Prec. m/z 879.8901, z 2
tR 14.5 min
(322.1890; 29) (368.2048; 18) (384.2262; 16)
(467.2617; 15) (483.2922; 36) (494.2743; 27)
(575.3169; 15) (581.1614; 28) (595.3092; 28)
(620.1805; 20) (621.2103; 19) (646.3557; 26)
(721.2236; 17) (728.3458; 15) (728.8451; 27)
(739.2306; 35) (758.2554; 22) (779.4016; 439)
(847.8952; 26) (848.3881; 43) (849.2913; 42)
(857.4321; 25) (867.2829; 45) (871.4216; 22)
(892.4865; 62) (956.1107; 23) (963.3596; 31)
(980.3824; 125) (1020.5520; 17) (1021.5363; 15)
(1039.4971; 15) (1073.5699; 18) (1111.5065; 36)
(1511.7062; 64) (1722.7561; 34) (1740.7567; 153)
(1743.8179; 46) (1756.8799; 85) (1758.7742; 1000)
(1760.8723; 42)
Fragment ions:
1758.7742 precursor+
779.4016 y7+
980.3824 b9+
1511.7062 y14+
892.4865 y8+
867.2829 b8+
849.2913 b8-H2O+
739.2306 b7+
963.3596 b9-NH3+
322.1890 y2+
595.3092 y5+
581.1614 b5+
494.2743 y4+
847.8952 precursor-CH4SO++
620.1805 b6-H2O+
1020.5520 y9+
721.2236 b7-H2O+
Matches: {"SC(+57.02)GM(+15.99)EGTQLPSTTAFR": "99%"}
Mods: carbamidomethylation on C2 and oxidation on M4; Elemental formula: C71H115N21O27S2; Precursor error: -3.2 ppm; Bonds covered: 8 of 15; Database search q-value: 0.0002; Neutral mass: 1757.766 Da; Residues the ladder does not order: S1-C2, G3-E5, G6-T7, P10-S11, T13-A14, F15-R16

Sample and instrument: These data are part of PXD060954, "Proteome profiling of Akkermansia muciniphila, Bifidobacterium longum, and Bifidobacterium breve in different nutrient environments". Sample from Akkermansia muciniphila ATCC BAA-835. Sample details: strain: ATCC BAA-835; treatment: monoculture; medium: BHI base medium; material: cell pellet; time: 24 h. Protease: trypsin. For these measurements the instrument was timsTOF Pro.